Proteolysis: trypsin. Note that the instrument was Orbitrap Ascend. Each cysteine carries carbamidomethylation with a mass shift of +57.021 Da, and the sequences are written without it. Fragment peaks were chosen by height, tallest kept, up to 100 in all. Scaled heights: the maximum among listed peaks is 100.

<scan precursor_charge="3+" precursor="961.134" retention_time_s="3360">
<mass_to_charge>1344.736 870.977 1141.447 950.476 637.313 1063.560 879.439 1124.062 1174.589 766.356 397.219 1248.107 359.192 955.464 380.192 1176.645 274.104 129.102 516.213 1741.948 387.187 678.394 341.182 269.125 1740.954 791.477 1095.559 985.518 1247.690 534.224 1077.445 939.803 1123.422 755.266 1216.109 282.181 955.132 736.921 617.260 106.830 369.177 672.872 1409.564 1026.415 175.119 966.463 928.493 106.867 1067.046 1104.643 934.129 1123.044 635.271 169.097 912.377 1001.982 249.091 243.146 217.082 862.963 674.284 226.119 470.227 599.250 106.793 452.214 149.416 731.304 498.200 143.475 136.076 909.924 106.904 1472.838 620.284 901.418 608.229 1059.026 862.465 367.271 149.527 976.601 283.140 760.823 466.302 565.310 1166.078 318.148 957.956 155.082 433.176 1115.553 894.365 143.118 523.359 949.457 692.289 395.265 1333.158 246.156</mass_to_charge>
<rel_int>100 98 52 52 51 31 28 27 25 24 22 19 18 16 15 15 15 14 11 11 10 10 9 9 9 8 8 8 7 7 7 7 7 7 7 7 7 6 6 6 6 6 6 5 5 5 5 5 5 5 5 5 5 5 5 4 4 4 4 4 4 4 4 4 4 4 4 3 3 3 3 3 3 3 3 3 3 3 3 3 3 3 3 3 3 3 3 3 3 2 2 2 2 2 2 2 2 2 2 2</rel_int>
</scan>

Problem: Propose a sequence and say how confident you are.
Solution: TN[Deamidated]GIM[Oxidation]TGGYNDPGNKPALIALEPMYAR
Chance of being right: 98%
Runners-up: nothing close

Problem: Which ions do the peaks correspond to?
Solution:
y1 +R: 175.119
y2 +A: 246.156
y5 +PMY: 637.313
y6 +E: 766.356
y7 +L: 879.439
y8 +A: 950.476
y9 +I: 1063.560
y10 +L: 1176.645
y11 +A: 1247.690
y12 +P: 1344.736
y12++: 672.872
y13 +K: 1472.838
y13++: 736.921
y16 +PGN: 1740.954
y16++: 870.977
y17++ +D: 928.493
y18++ +N: 985.518
y19++ +Y: 1067.046
y20++ +G: 1095.559
y21++ +G: 1124.062
y22++ +T: 1174.589
y23++ +M[Oxidation]: 1248.107
y25++ +GI: 1333.158
b2 +TN[Deamidated]: 217.082
b3 +G: 274.104
b4 +I: 387.187
b5 +M[Oxidation]: 534.224
b6 +T: 635.271
b7 +G: 692.289
b9 +GY: 912.377
b10 +N: 1026.415
b11 +D: 1141.447
b14 +PGN: 1409.564
b18++: 909.924
b19++ +I: 966.463
b20++ +A: 1001.982
b22++ +LE: 1123.044
y5-NH3: 620.284
y16-NH3++: 862.465
y21-NH3++: 1115.553
y22-NH3++: 1166.078
y23-CH4SO++: 1216.109
b4-H2O: 369.177
b5-CH4SO: 470.227
b5-H2O: 516.213
b6-H2O: 617.260
b7-H2O: 674.284
b8-H2O: 731.304
b9-H2O: 894.365
b11-CH4SO: 1077.445
b15-NH3++: 760.823
b19-NH3++: 957.956
a4: 359.192
parent-CH4SO+++: 939.803
parent-H2O+++: 955.132
parent-NH3+++: 955.464
internal PG: 155.082
internal PA: 169.097
internal NK: 243.146
internal M[Oxidation]T: 249.091
internal PGN: 269.125
internal PAL: 282.181
internal GIM[Oxidation]: 318.148
internal PALI: 395.265
internal PGNK: 397.219
internal N[Deamidated]GIM[Oxidation]: 433.176
internal PALIA: 466.302
internal PGNKPA: 565.310
imm. Y: 136.076
y16-NH3++ M+1: 862.963
y16 M+1: 1741.948

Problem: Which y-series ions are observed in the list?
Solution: y1, y2, y5, y6, y7, y8, y9, y10, y11, y12, y13, y16, y17, y18, y19, y20, y21, y22, y23 and y25.

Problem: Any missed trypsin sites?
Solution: None.